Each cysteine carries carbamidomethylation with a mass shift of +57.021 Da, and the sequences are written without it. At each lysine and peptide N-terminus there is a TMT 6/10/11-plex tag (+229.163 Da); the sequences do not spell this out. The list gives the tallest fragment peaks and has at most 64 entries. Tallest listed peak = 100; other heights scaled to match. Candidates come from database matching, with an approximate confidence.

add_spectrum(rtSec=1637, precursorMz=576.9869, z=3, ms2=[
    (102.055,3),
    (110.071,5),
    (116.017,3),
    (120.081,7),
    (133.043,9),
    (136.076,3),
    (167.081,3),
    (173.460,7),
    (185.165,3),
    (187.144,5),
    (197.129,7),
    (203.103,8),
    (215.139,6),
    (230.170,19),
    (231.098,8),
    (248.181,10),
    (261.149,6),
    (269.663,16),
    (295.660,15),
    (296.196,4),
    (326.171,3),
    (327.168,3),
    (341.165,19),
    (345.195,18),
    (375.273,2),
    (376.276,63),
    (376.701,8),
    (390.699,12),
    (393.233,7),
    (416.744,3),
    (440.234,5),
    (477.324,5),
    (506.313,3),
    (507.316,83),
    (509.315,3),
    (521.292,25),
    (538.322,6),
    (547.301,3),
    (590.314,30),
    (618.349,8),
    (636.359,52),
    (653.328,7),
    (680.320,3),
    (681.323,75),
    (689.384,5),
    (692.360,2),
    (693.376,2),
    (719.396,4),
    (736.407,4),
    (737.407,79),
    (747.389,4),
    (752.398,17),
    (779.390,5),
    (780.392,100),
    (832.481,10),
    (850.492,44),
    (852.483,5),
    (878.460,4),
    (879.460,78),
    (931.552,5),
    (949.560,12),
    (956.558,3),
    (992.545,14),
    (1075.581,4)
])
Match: YQCVVLTEMK (confidence 99%)
Matched intensity: 76%
Cleavages seen: 9 of 9
Protein match: Ubiquitin-like modifier-activating enzyme 6 (UBA6, A0AVT1)
Location: 154-163
Organism: Homo sapiens
Fragment annotation:
- y1, 376.276
- y2, 507.316
- y3, 636.359
- y4, 737.407
- y5, 850.492
- y6, 949.560
- b1, 393.233
- b2, 521.292
- b3, 681.323
- b4, 780.392
- b5, 879.460
- b6, 992.545
- y3-H2O, 618.349
- y4-H2O, 719.396
- y5-H2O, 832.481
- y5-H2O^2, 416.744
- y6-H2O, 931.552
- b7-H2O, 1075.581
- a3, 653.328
- a4, 752.398
- LT-CO internal, 187.144
- LT-H2O internal, 197.129
- TE-CO internal, 203.103
- LT internal, 215.139
- TE internal, 231.098
- imm(E), 102.055
- imm(C(cam)), 133.043
- imm(Y), 136.076
- tag ion, 230.170

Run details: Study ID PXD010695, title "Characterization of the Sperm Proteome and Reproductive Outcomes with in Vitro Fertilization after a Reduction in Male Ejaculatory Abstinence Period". The sample was obtained from Homo sapiens. Experimental condition: material: sperm from semen; clinical group: normal. The sample was digested using trypsin. MS2 spectra: HCD, acquired on Orbitrap Fusion.